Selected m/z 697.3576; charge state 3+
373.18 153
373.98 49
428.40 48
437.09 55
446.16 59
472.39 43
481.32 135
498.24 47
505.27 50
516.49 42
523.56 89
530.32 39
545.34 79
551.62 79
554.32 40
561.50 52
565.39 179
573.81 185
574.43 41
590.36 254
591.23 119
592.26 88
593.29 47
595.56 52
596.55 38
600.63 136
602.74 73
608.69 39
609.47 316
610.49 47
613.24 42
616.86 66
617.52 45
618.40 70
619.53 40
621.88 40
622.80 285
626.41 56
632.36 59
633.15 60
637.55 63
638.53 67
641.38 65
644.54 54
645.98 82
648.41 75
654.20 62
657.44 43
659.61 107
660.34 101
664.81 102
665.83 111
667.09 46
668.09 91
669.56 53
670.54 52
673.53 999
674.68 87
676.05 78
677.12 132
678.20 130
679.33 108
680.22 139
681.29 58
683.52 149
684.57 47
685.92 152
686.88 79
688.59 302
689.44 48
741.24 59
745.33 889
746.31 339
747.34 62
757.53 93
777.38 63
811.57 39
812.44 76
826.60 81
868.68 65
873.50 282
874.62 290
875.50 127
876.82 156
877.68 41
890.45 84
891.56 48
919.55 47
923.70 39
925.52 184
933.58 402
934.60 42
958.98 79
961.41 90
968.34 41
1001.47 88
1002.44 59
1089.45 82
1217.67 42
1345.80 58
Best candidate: ERAAYWLAQGAQPSDTVAR
Chance of being right: 99%
Next best: none close
Formula: C91H140N28O29
Mass error: +8.1 ppm
Intensity explained: 36%
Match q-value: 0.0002
Protein match: Small ribosomal subunit protein bS16 (rpsP, A0A1E7YRU7)
Species: Acidithiobacillus caldus
Order taken from the database: E1-W6, P13-D15, T16-R19
Peak identities: 373.18 -> y7(2+), 446.16 -> y4, 481.32 -> b8(2+), 545.34 -> b9(2+), 573.81 -> b10(2+), 609.47 -> b11(2+), 657.44 -> y13(2+), 673.53 -> b12(2+), 745.33 -> y7, 746.31 -> y7+i, 777.38 -> b6, 873.50 -> y8 or b16(2+), 890.45 -> b7, 891.56 -> b7+i, 961.41 -> b8, 1001.47 -> y10, 1002.44 -> y10+i, 1089.45 -> b9, 1217.67 -> b11

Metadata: In terms of species, the sample is from Acidithiobacillus caldus. Reference proteome of the acidophilic sulfur-oxidising bacterium Acidithiobacillus caldus grown axenically in continuous culture, part of a biomining project studying planktonic and biofilm cells of single and mixed acidophile cultures on chalcopyrite. Conditions of this sample: strain: DSM 8584; genome: GCF_000175575.2; setting: axenic continuous culture, 38 °C; medium: Mackintosh basal salt medium with 5 mM potassium tetrathionate, pH 2.0. For digestion, trypsin was used. How were the spectra acquired? On LTQ Orbitrap Elite, using CID. Expect fragment mass errors of up to 0.5 m/z.